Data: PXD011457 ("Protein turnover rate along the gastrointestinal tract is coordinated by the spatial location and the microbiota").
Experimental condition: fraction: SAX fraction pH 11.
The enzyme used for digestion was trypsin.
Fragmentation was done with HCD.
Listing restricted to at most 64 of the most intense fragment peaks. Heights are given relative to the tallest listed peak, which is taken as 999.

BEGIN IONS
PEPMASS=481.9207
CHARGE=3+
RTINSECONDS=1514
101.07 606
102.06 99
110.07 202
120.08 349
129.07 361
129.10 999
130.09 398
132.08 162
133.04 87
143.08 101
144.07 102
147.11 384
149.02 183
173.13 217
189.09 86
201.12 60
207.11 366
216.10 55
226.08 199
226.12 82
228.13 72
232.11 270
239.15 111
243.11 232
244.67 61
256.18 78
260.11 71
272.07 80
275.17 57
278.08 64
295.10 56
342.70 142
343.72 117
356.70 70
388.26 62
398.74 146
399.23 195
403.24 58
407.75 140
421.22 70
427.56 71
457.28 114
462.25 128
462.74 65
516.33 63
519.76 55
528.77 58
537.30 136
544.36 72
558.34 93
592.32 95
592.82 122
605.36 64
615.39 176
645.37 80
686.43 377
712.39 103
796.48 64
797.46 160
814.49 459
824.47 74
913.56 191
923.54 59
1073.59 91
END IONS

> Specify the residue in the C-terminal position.
Lysine [K].

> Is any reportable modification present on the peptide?
Yes, the peptide carries carbamidomethylation on C5.

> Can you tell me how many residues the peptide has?
Its length is 14 residues.

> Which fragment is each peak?
147.11 = y1 +K | 275.17 = y3 +GA | 388.26 = y4 +L | 544.36 = y5 +R | 615.39 = y6 +A | 686.43 = y7 +A | 343.72 = y7^2+ | 814.49 = y8 +Q | 407.75 = y8^2+ | 913.56 = y9 +V | 457.28 = y9^2+ | 1073.59 = y10 +C(cam) | 537.30 = y10^2+ | 129.07 = b2 +GA | 243.11 = b3 +N | 129.10 = y1-H2O | 130.09 = y1-NH3 | 201.12 = y2-NH3 | 797.46 = y8-NH3 | 399.23 = y8-NH3^2+ | 592.82 = y11-NH3^2+ | 226.08 = b3-NH3 | 101.07 = a2 | 143.08 = int AA | 228.13 = int VQ | 232.11 = int C(cam)V-CO | 260.11 = int C(cam)V | 133.04 = C(cam) immonium

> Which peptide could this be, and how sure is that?
GANQC(cam)VQAARLGAK
Match probability: 99%

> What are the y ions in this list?
y1, y3, y4, y5, y6, y7, y8, y9 and y10.

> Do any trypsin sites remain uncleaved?
1 missed, following R10.